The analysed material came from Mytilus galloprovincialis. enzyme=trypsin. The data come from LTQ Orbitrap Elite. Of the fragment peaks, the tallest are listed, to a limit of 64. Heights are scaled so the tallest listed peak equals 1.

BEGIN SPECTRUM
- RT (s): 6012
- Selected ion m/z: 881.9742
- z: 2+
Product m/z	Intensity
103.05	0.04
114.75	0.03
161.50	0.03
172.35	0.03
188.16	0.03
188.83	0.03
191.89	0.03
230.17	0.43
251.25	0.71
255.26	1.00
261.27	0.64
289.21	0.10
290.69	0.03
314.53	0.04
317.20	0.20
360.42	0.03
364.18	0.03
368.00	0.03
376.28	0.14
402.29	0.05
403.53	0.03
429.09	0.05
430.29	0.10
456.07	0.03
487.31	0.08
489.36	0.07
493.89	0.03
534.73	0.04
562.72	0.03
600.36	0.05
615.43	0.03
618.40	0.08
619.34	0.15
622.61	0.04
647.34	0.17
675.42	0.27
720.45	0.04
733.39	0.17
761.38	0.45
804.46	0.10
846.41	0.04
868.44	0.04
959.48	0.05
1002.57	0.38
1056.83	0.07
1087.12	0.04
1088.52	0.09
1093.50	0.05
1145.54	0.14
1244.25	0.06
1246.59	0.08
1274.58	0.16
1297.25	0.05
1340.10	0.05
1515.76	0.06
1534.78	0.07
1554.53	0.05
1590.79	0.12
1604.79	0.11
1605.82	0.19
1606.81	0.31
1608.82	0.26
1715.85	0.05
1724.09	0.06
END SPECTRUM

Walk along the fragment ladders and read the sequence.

The neutral mass of the precursor (m/z 881.9742, 2+) is 1761.934 Da.

The y ladder begins at 19.018 (water plus a proton) and is read from the C-terminus:
y1 376.28: +357.26 = K(+229.16)
y2 489.36: +113.08 = L/I
y3 618.40: +129.04 = E
y4 675.42: +57.02 = G
y5 804.46: +129.04 = E
y7 1002.57: +198.11 = possibly P + T
Remainder from the last y ion to MH+: 760.37 = a stretch that the mass alone does not identify

b fragments, read from the N-terminus, starting with one proton (1.007):
b1 317.20: +316.19 = S with the terminal +229.16
b2 430.29: +113.09 = L/I
b3 487.31: +57.02 = G
b4 647.34: +160.03 = C(+57.02)
b5 761.38: +114.04 = N
b7 959.48: +198.10 = possibly P + T
b8 1088.52: +129.04 = E
b9 1145.54: +57.02 = G
b10 1274.58: +129.04 = E
The last b ion falls 470.35 short of MH+ minus water, which corresponds to possibly K(+229.16) + L/I

That gives (+229.16)-SLGC(+57.02)N[198.10 Da]EGELK(+229.16); these steps do not settle the rest. I and L are not distinguished.

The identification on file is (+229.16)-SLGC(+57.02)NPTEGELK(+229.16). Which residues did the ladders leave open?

198.10 Da is PT, whose residues add up to 198.100.
The peptide's calculated mass is 1761.934 Da.

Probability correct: 0.99
Fragment matches:
230.17: cleaved tag
289.21: a1+
317.20: b1+
376.28: y1+
402.29: a2+
430.29: b2+
487.31: b3+
489.36: y2+
618.40: y3+
619.34: a4+
647.34: b4+
675.42: y4+
733.39: a5+
761.38: b5+
804.46: y5+
959.48: b7+
1002.57: y7+
1088.52: b8+
1145.54: b9+
1246.59: a10+
1274.58: b10+